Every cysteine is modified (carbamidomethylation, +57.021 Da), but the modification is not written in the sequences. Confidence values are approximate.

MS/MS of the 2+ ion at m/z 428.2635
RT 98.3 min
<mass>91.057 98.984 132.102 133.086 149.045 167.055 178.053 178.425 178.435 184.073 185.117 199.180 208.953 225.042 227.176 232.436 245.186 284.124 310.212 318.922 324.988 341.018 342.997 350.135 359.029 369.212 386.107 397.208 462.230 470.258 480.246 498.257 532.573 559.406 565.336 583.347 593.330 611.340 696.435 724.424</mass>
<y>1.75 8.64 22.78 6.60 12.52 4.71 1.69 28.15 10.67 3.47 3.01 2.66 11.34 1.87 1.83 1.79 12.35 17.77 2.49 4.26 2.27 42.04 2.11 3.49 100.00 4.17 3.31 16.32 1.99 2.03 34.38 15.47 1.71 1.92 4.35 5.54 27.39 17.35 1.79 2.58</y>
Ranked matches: {"PGELTIIL": "firm"}
Modifications: none
Calculated mass: 854.5113 Da
Precursor mass error: +1.3 ppm
Matched intensity: 40%
Backbone bonds with an ion: 5 of 7
Protein match: Apolipoprotein B-100 (APOB, P04114)
Species: Homo sapiens
Fragment assignments: y1 = 132.102; y2 = 245.186; b3 = 284.124; b4 = 397.208; b5 = 498.257; b6 = 611.340; b7 = 724.424; y2-H2O = 227.176; b5-H2O = 480.246; b6-H2O = 593.330; a4 = 369.212; a5 = 470.258; a6 = 583.347

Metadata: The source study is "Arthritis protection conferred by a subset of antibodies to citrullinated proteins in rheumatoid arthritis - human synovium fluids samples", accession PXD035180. Sample species: Homo sapiens. Experimental condition: material: synovial fluid, immunoprecipitated; clinical group: rheumatoid arthritis. The digest was prepared with trypsin. The spectra come from Orbitrap Fusion Lumos, and fragmentation was by HCD.